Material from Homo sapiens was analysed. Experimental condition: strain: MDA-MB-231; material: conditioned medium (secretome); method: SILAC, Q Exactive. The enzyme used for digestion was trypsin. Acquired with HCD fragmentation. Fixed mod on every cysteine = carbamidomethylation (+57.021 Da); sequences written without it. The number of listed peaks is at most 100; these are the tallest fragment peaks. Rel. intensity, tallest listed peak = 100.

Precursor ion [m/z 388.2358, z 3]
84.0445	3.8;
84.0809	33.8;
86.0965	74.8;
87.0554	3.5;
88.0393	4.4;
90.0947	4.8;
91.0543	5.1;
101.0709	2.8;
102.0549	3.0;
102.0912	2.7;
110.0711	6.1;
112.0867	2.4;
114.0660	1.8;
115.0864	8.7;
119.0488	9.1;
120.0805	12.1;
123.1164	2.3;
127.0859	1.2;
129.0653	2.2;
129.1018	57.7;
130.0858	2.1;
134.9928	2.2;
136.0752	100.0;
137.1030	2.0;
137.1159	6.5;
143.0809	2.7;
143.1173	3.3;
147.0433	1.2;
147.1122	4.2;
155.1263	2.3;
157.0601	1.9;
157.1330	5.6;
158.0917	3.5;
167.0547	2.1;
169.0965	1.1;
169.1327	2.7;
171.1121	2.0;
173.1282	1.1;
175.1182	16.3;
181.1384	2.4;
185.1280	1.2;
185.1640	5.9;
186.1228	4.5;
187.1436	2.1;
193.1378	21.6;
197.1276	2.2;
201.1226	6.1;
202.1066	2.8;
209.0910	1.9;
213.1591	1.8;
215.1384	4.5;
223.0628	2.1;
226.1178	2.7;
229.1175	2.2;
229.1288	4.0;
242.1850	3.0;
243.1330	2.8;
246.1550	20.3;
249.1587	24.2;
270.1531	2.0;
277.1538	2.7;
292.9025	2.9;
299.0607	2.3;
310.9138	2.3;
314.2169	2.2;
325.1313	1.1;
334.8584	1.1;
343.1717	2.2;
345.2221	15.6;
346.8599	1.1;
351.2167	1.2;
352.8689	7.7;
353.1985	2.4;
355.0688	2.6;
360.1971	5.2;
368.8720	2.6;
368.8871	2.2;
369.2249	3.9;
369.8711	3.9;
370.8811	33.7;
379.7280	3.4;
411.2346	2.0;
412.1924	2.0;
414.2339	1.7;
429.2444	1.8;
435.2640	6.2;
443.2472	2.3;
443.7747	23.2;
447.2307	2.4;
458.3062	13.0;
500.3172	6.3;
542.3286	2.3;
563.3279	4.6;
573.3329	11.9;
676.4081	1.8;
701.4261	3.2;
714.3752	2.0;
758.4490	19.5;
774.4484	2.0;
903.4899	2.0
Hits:
1. YLKGKDLVAR (very high)
Monoisotopic mass: 1161.6870 Da; Bonds covered: 9 of 9; Residues the ladder does not order: none
Ion assignments:
- y1, 175.1182
- y2, 246.1550
- y3, 345.2221
- y4, 458.3062
- y5, 573.3329
- y6, 701.4261
- y6 2+, 351.2167
- y7, 758.4490
- y7 2+, 379.7280
- y8 2+, 443.7747
- y9 2+, 500.3172
- b2, 277.1538
- b6 2+, 353.1985
- y1-NH3, 158.0917
- y2-NH3, 229.1288
- y8-NH3 2+, 435.2640
- a2, 249.1587
- int VA-CO, 143.1173
- int VA, 171.1121
- int LV-CO, 185.1640
- int KG, 186.1228
- int DL-CO, 201.1226
- int LV, 213.1591
- int DL, 229.1175
- int LK, 242.1850
- int KGK, 314.2169
- int GKDL, 414.2339
- int KGKD, 429.2444
- K-NH3 immonium, 84.0809
- L/I immonium, 86.0965
- D immonium, 88.0393
- R-NH3 immonium, 112.0867
- Y immonium, 136.0752